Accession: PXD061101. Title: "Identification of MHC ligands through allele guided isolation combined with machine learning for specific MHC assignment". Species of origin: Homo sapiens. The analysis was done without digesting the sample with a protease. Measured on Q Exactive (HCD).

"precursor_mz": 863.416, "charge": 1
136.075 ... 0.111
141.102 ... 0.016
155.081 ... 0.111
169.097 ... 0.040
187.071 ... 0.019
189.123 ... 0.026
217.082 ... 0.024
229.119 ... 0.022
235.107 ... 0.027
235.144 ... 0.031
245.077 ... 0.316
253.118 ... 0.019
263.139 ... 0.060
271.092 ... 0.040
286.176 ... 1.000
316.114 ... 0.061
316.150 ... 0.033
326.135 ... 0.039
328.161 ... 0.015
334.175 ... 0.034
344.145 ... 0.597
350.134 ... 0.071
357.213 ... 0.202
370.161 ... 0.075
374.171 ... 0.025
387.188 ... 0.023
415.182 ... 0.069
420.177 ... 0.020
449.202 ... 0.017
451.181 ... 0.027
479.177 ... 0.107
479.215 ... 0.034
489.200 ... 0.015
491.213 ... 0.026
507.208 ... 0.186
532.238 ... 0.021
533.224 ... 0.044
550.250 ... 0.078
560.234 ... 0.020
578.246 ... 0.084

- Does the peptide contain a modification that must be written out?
  The answer is no.

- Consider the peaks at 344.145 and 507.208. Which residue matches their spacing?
  Observed 163.063, residue mass 163.063, matched to tyrosine (Y).

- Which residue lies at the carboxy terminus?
  Leucine or isoleucine, i.e. L/I.

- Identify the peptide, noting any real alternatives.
  - DEVYAPGL - 99%

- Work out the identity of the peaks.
  189.123 [y2], 286.176 [y3], 357.213 [y4], 245.077 [b2], 344.145 [b3], 507.208 [b4], 578.246 [b5], 489.200 [b4-18], 560.234 [b5-18], 217.082 [a2], 316.150 [a3], 479.215 [a4], 550.250 [a5], 141.102 [int AP-28], 155.081 [int PG], 169.097 [int AP], 229.119 [int EV], 235.107 [int YA], 235.144 [int VY-28], 263.139 [int VY], 334.175 [int VYA], 136.075 [imm(Y)]